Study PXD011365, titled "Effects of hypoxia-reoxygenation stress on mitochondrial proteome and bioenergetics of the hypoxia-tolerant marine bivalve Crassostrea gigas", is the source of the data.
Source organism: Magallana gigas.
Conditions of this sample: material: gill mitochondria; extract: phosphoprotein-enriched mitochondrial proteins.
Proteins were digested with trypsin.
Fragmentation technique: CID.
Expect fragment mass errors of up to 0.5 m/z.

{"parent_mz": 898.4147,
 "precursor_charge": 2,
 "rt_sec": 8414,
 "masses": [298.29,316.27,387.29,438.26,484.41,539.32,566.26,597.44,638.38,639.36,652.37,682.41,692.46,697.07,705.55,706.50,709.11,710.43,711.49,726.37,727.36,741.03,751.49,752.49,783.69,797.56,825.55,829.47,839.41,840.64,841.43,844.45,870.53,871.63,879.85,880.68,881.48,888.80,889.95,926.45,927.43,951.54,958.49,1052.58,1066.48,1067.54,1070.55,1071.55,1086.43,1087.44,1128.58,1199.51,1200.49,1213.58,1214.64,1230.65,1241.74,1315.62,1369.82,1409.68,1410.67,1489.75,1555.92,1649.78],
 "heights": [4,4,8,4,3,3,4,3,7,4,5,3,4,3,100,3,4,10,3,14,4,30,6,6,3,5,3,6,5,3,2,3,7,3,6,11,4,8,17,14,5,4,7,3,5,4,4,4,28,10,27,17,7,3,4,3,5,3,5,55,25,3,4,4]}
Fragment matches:
438.26: y3
566.26: y4
726.37: y5
839.41: y6
926.45: y7
1086.43: y8
1199.51: y9
1409.68: y11
705.55: y11 2+
741.03: y12 2+
797.56: y13 2+
316.27: b3
387.29: b4
484.41: b5
597.44: b6
710.43: b7
870.53: b8
1070.55: b10
1230.65: b11
1489.75: b13
1649.78: b14
298.29: b3-H2O
692.46: b7-H2O
1052.58: b10-H2O
711.49: b7 M+1
727.36: y5 M+1
871.63: b8 M+1
927.43: y7 M+1
1087.44: y8 M+1
1200.49: y9 M+1
1410.67: y11 M+1
Assignment: DSLAPILC(cam)SLC(cam)QMC(cam)K (prob. 0.99)
Modifications: carbamidomethylation on C8, carbamidomethylation on C11 and carbamidomethylation on C14
Monoisotopic mass: 1794.8137 Da
Error: +0.7 ppm
Intensity explained: 68%
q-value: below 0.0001
Stretches of unproven order: D1-S2